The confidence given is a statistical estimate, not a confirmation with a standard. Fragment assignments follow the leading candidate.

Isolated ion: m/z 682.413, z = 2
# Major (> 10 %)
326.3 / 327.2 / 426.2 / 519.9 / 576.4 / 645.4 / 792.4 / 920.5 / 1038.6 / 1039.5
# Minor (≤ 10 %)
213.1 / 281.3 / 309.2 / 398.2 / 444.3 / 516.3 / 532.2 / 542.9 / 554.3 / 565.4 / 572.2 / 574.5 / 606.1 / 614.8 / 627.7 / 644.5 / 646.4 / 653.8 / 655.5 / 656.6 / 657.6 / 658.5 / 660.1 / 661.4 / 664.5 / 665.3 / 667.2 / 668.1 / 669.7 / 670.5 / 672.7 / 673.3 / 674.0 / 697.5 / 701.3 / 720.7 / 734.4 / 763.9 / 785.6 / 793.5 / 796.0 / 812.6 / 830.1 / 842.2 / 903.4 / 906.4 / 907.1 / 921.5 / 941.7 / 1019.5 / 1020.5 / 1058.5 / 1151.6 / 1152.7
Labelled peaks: 697.5: y7, 812.6: y8 +D, 1038.6: y10 +PE, 519.9: y10++, 1151.6: y11 +I, 576.4: y11++, 213.1: b2 +VI, 326.3: b3 +I, 1039.5: y10 13C, 1152.7: y11 13C
Likeliest peptide: VIIPEDPGLAVLK
Probability: 0.99
Monoisotopic mass: 1362.8123 Da | Intensity explained: 51% | Backbone bonds with an ion: 4 of 12 | Observed mass: 1362.811 Da

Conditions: Biological source: Magallana gigas. Experimental condition: material: gill mitochondria; extract: phosphoprotein-enriched mitochondrial proteins. Digestion was done with trypsin. Expect fragment mass errors of up to 0.5 m/z.